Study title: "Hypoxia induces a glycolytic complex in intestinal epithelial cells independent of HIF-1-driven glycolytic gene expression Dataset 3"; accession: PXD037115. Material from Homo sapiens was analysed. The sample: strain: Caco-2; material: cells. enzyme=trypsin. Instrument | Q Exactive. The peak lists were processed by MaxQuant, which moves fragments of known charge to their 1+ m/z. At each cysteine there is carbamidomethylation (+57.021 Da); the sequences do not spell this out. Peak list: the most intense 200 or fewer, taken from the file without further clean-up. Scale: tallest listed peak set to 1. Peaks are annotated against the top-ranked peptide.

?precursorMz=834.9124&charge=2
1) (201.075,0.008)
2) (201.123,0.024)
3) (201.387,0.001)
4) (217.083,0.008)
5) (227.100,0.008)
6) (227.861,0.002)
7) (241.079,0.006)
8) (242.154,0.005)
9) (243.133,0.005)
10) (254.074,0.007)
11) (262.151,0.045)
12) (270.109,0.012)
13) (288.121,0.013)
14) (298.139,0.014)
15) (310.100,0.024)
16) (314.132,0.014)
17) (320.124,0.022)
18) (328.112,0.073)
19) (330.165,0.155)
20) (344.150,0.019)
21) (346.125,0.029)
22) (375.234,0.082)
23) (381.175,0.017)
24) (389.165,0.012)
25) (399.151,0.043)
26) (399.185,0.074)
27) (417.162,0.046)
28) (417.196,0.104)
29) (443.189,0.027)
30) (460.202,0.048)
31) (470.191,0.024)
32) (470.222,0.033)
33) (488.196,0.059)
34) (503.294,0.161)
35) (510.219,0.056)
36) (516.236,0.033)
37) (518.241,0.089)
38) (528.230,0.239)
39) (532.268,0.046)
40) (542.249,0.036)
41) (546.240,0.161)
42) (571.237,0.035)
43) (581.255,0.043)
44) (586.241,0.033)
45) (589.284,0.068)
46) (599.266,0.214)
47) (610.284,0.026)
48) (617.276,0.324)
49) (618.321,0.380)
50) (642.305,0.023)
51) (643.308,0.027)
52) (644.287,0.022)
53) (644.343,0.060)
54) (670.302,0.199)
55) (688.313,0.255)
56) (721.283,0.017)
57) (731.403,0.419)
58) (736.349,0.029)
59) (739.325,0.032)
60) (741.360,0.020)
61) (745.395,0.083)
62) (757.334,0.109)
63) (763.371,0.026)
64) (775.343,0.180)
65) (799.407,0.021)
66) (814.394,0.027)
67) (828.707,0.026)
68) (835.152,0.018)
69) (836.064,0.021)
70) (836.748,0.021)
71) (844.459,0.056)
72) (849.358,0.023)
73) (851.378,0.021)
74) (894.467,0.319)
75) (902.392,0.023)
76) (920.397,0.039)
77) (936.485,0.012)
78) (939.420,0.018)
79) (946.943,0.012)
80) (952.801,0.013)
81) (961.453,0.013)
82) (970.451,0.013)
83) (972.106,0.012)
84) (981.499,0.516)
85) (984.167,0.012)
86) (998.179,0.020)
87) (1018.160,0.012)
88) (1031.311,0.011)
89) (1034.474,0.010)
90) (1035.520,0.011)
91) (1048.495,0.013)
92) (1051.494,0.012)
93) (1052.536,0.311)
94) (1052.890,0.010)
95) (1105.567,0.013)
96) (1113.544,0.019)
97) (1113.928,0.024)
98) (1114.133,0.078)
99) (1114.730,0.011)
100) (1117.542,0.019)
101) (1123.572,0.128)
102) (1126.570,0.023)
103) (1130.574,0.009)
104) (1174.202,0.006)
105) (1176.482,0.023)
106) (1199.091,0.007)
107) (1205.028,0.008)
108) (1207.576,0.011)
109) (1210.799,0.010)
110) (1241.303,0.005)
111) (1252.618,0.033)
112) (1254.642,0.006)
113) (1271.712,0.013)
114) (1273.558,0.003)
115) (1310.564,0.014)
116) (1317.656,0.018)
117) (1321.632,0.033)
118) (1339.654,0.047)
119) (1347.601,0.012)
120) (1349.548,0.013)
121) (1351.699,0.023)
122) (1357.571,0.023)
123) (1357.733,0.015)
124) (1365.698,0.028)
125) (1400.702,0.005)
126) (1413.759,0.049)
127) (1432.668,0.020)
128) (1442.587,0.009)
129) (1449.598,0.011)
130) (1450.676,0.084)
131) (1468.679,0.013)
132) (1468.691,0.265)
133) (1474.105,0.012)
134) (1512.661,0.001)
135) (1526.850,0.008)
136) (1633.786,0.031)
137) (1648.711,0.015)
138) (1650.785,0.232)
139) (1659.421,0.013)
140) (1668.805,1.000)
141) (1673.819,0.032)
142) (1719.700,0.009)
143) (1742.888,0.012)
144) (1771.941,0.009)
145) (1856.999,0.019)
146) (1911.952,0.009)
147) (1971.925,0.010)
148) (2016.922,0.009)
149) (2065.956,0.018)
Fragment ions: {"201.123": "b2", "217.083": "int ES", "262.151": "y2", "328.112": "int ESE-H2O", "330.165": "b3", "346.125": "int ESE", "375.234": "y3", "399.185": "b4-H2O", "417.162": "int ESEA", "417.196": "b4", "503.294": "y4", "518.241": "a5", "528.230": "b5-H2O", "546.240": "b5", "589.284": "a6", "599.266": "b6-H2O", "617.276": "b6", "618.321": "y5", "670.302": "b7-H2O", "688.313": "b7", "731.403": "y6", "757.334": "b8-H2O", "775.343": "b8", "894.467": "y7", "920.397": "b9-H2O", "981.499": "y8", "1051.494": "b10", "1052.536": "y9", "1105.567": "y10-H2O", "1123.572": "y10", "1252.618": "y11", "1321.632": "y12-H2O", "1339.654": "y12", "1450.676": "y13-H2O", "1468.691": "y13", "1668.805": "precursor"}
Suggested sequence: TVESEAASYLDQISR
Reliability: 0.99
Modifications: none; Monoisotopic mass: 1667.8002 Da; Mass error: +6.0 ppm; Matched intensity: 72%; Bonds covered: 12 of 14; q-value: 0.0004; Protein: Proteasome activator complex subunit 3 (PSME3, P61289); Taxon: Homo sapiens; Observed mass: 1667.810 Da; Order not shown by the fragments: T1-V2, S14-R15